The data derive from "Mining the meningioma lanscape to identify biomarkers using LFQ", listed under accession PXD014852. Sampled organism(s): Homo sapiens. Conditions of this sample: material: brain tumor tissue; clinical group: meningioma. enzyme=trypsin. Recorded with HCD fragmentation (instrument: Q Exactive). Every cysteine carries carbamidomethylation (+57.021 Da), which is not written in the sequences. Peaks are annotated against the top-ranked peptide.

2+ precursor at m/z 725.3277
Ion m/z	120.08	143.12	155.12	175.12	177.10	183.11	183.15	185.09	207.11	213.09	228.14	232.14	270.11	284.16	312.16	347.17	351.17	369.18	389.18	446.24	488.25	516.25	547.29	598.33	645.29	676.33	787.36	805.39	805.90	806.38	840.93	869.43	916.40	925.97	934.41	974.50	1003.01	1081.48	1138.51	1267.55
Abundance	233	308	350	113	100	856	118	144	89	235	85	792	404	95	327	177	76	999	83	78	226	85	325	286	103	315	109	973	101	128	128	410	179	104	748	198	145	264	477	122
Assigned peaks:
175.12 → y1 +R
232.14 → y2 +G
347.17 → y3 +D
446.24 → y4 +V
547.29 → y5 +T
676.33 → y6 +E
934.41 → y8 +EE
1081.48 → y9 +F
1138.51 → y10 +G
1267.55 → y11 +E
183.11 → b2 +(+26)-VG
312.16 → b3 +E
369.18 → b4 +G
516.25 → b5 +F
645.29 → b6 +E
787.36 → y7-H2O
916.40 → y8-H2O
351.17 → b4-H2O
155.12 → a2
284.16 → a3
488.25 → a5
120.08 → imm. F
Proposed peptide: (+26)-VGEGFEEETVDGR
Estimated probability: 0.90
Also possible: nothing close
Mods: an acetaldehyde adduct on the N-terminus | Cleavages seen: 11 of 12 | Source protein: Cellular retinoic acid-binding protein 1 (CRABP1, P29762) | Measured neutral mass: 1448.641 Da | Residues whose order the peaks leave open: V1-G2